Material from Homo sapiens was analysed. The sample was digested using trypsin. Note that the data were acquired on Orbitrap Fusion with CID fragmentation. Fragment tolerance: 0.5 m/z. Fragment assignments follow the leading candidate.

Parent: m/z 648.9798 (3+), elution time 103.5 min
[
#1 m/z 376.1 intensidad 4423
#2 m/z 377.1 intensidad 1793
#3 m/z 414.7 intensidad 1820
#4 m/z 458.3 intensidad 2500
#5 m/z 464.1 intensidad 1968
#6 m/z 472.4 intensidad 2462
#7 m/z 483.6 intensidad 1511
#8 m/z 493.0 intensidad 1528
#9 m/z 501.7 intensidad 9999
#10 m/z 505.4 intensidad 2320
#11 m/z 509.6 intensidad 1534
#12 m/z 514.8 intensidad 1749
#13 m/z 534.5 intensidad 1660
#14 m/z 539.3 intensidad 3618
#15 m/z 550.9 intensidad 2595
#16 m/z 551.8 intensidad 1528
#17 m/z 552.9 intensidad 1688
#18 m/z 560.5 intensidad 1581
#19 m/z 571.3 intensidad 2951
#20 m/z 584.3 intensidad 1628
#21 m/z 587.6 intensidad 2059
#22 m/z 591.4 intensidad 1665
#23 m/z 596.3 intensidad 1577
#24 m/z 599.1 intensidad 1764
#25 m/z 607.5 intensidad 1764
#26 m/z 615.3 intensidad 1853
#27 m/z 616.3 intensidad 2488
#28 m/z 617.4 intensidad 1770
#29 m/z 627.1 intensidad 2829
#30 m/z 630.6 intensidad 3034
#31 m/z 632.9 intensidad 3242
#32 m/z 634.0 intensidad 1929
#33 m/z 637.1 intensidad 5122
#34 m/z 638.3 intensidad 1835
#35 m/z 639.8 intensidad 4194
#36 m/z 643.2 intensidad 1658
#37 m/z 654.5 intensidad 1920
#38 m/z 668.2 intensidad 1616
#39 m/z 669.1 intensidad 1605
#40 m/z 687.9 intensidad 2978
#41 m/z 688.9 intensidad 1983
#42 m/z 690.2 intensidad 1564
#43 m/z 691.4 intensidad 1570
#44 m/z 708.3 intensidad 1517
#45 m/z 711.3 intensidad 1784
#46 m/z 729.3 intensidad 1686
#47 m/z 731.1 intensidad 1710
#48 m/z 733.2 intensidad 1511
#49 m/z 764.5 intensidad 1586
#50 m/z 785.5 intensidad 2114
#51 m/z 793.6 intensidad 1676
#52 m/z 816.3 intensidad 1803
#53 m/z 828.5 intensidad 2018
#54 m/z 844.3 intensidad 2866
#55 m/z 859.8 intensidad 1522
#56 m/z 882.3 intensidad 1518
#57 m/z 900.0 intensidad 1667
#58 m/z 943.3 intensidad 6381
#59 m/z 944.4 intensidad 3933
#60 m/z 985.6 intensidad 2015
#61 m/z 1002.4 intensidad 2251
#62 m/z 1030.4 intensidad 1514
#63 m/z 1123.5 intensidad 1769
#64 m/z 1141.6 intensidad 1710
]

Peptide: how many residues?
14 residues in total.

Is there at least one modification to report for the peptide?
Reportable modification: yes; carbamidomethylation on C6, carbamidomethylation on C11 and a TMT 6/10/11-plex tag on K14.

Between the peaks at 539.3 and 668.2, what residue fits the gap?
Peak-to-peak difference 128.9; matches glutamate (E), residue mass 129.0.

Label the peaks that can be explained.
376.1 [y1], 458.3 [y5²⁺ or b4], 472.4 [b8²⁺], 501.7 [y6²⁺], 539.3 [y2], 571.3 [b5], 630.6 [b11-H2O²⁺], 643.2 [prec-H2O³⁺], 668.2 [y3], 687.9 [y9²⁺], 731.1 [b6], 785.5 [b13²⁺], 828.5 [y4], 844.3 [b7], 943.3 [b8], 944.4 [b8 13C], 1002.4 [y6], 1030.4 [b9]

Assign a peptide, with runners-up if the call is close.
QDVDLC(+57.02)LVSSC(+57.02)EYK(+229.16)
ID confidence: 0.99

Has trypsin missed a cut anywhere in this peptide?
None present.

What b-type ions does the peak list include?
b5, b6, b7, b8, b9 and b13.

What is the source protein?
Microtubule-associated protein 1B (MAP1B, P46821), residues 2078 to 2091.